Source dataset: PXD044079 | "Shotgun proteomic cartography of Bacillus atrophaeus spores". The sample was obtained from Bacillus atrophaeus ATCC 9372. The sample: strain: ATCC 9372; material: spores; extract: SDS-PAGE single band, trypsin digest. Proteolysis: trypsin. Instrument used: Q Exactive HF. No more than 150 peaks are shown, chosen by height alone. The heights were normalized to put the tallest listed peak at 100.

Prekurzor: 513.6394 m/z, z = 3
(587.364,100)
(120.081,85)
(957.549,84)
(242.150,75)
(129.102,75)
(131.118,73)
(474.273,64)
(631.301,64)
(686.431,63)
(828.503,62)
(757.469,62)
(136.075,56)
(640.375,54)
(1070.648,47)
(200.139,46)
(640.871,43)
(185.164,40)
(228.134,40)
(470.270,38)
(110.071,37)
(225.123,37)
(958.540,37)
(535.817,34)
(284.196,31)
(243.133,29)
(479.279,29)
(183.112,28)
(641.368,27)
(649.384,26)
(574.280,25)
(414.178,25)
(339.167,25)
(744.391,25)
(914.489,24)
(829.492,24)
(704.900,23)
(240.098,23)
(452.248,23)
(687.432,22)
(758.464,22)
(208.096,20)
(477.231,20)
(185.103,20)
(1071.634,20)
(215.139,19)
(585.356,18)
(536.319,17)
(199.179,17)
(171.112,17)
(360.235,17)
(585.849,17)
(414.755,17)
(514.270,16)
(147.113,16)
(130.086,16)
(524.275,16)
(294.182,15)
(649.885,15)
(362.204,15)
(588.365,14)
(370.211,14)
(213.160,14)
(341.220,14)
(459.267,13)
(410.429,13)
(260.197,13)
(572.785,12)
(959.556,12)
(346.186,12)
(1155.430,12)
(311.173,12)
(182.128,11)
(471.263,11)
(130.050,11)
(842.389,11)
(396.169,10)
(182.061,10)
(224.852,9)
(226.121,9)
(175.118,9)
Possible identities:
1. LQQVIEAAVLNGRK: confident, 99%
Modifications: none; Calculated monoisotopic mass: 1537.8940 Da; Explained intensity: 60%; Protein: Ribonuclease J (rnj, A0ABM5LVU7); Residues whose order the peaks leave open: L1-Q2, G12-R13
Labelled peaks: y1-H2O+ at 129.102, y1-NH3+ at 130.086, y1+ at 147.113, internal AV at 171.112, internal VI-CO at 185.164, internal QV-CO at 200.139, internal VI at 213.160, internal IE-CO at 215.139, b2-NH3+ at 225.123, internal QV at 228.134, b2+ at 242.150, internal IE at 243.133, internal AVL at 284.196, y5++ at 294.182, internal QVI at 341.220, y3+ at 360.235, b3+ at 370.211, y8++ at 414.755, b4-NH3+ at 452.248, y9-H2O++ at 470.270, y4+ at 474.273, y9++ at 479.279, y10++ at 535.817, y10++ M+1 at 536.319, y11++ at 585.356, y5+ at 587.364, y5+ M+1 at 588.365, y12-H2O++ at 640.375, y12-H2O++ M+1 at 640.871, y12-H2O++ M+2 at 641.368, y12++ at 649.384, y12++ M+1 at 649.885, y6+ at 686.431, y6+ M+1 at 687.432, y13-NH3++ at 704.900, y7+ at 757.469, y8+ at 828.503, y9+ at 957.549, y10+ at 1070.648